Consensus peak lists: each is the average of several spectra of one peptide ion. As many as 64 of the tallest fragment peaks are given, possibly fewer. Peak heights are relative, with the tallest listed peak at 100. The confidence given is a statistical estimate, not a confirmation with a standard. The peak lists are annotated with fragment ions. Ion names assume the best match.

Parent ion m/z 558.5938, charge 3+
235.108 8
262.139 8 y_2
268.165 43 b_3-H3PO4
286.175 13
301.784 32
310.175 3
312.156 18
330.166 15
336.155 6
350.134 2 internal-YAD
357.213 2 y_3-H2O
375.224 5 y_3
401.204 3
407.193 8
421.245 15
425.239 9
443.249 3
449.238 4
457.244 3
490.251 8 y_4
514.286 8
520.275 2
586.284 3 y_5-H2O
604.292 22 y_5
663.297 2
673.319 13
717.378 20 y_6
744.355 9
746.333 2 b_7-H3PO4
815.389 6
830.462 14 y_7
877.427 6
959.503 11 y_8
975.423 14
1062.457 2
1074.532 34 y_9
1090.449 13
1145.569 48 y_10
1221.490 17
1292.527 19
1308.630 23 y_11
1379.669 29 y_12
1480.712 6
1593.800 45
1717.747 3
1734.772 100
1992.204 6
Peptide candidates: {"IT[+79.9663]AYADELLNDLDK": 0.85, "ITAY[+79.9663]ADELLNDLDK": 0.10}
Mods: phosphorylation on T2 | Formula: C70H113N16O29P | Share of listed intensity explained: 40%

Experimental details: Sample source (organism): Escherichia coli. Ions fragmented via HCD.